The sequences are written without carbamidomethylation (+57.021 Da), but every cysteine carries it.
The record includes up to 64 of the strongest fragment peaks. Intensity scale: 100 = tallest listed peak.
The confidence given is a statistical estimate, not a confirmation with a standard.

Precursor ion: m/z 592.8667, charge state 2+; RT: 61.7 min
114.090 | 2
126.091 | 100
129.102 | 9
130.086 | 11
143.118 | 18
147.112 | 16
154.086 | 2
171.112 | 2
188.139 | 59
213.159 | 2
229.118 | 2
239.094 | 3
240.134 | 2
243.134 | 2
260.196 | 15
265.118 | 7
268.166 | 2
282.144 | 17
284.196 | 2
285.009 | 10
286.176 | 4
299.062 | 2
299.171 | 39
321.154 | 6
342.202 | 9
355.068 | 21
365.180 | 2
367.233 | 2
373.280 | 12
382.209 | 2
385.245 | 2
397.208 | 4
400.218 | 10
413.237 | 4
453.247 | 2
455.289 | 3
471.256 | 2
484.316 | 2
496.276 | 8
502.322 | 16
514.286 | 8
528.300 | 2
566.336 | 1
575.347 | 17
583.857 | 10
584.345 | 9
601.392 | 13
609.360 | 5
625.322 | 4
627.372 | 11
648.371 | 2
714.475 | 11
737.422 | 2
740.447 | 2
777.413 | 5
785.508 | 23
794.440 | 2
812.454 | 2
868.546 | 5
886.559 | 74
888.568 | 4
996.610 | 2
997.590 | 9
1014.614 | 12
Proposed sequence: NALTVALEILK
Conf.: medium, 75%
Alternative assignments: NALTAVLEILK - very low, 20%
The peaks leave doubt about the order of one residue pair.
Observed mass: 1183.719 Da
Identified fragments (best match): 129.102 [y1-H2O]; 130.086 [y1-NH3]; 147.112 [y1]; 260.196 [y2]; 268.166 [internal ALT-H2O]; 282.144 [b3-NH3]; 284.196 [internal VAL]; 286.176 [internal ALT]; 299.171 [b3]; 373.280 [y3]; 382.209 [b4-H2O]; 385.245 [internal ALTV]; 400.218 [b4]; 413.237 [internal VALE]; 484.316 [y4-H2O]; 502.322 [y4]; 583.857 [prec-H2O^2+]; 584.345 [prec-NH3^2+]; 785.508 [y7]; 794.440 [b8-H2O]; 812.454 [b8]; 868.546 [y8-H2O]; 886.559 [y8]

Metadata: The biological source of the sample is Canis lupus familiaris. Serum-free media cleared by stepwise centrifugation and 0.22 µm filtration; sEVs pelleted by ultracentrifugation (P100); TCA precipitation; DTT/iodoacetic acid; trypsin; SCX and C18 tip cleanup; EASY-nLC 1200 with Q Exactive Plus, data-dependent MS/MS. Sample conditions: strain: MDCK; material: small extracellular vesicles (100,000 g pellet) from conditioned medium; medium: culture medium without fetal bovine serum. Protein digestion was performed with trypsin.